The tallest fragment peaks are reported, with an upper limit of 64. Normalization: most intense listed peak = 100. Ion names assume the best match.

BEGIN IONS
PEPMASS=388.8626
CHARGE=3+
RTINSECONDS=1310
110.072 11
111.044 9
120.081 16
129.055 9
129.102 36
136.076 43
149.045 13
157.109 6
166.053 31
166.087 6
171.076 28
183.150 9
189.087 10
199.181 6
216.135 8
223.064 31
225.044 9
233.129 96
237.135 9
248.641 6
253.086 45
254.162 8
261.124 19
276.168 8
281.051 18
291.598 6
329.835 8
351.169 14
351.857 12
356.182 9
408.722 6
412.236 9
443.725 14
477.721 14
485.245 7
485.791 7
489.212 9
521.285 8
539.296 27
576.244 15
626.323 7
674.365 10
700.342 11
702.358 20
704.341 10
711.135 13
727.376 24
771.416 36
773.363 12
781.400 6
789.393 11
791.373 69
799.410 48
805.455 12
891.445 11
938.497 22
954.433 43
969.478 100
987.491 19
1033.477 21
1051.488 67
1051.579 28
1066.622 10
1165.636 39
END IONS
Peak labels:
- y1, 166.053
- y2, 253.086
- y4, 489.212
- y5, 576.244
- y6, 704.341
- y7, 791.373
- y8, 954.433
- y8++, 477.721
- y9, 1051.488
- y9+++, 351.169
- y2-CH4SO, 189.087
- y7-CH4SO, 727.376
- y7-H2O, 773.363
- y9-CH4SO, 987.491
- y9-H2O, 1033.477
- a2, 183.150
- int. PYSKSH, 700.342
- Imm-H, 110.072
- Imm-Y, 136.076
Top hit: IPYSKSHVSM(+15.99)
How sure: confident, 99%
Modifications: oxidation on M10
Chemical formula: C51H81N13O16S
Precursor error: +1.3 ppm
Share of listed intensity explained: 37%
Cleavages seen: 8 of 9
Taxon: Homo sapiens
Observed mass: 1163.566 Da

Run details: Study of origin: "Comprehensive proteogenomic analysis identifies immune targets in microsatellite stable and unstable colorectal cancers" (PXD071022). The sample analysed here came from Homo sapiens. Recorded for this sample: material: primary tumor tissue (colon); clinical group: colorectal adenocarcinoma; extract: HLA class I peptides (W6/32 immunoprecipitation). Take into account that no protease digestion was applied to these peptides. Tandem mass spectra were obtained on Orbitrap Ascend.